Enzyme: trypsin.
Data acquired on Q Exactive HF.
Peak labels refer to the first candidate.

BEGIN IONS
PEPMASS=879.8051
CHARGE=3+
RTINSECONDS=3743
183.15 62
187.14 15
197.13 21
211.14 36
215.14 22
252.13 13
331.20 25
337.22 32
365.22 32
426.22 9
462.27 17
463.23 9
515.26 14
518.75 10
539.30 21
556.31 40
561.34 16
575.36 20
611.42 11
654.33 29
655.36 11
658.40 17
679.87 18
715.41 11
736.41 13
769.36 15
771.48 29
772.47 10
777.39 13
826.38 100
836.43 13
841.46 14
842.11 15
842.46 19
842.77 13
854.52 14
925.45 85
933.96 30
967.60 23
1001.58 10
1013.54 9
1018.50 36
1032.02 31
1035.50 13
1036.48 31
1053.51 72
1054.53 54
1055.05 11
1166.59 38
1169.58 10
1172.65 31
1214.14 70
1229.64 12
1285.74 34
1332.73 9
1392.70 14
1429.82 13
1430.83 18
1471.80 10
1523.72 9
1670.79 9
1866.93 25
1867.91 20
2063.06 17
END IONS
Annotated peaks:
ion	m/z
a2+	183.15
int PV	197.13
b2+	211.14
int PPG	252.13
a4+	337.22
b4+	365.22
y3+	426.22
b5+	462.27
y8++	463.23
int PVFGN	515.26
y9-NH3++	518.75
y4+	539.30
int PGPIPV	561.34
b6+	575.36
y5+	654.33
y6+	769.36
b8+	771.48
y7+	826.38
y23+++	842.11
y8+	925.45
y16++	933.96
b10+	967.60
y18++	1032.02
y9-H2O+	1035.50
y9-NH3+	1036.48
y9+	1053.51
y10+	1166.59
y22++	1214.14
b13+	1285.74
b14+	1471.80
y13+	1523.72
y14+	1670.79
y16+	1866.93
y18+	2063.06
Peptide: LPPGPIPVPVFGNWLQVGDDLNHR
P(correct): 98%
Modified residues: none | Calculated mass: 2636.3863 Da | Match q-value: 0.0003 | Measured neutral mass: 2636.393 Da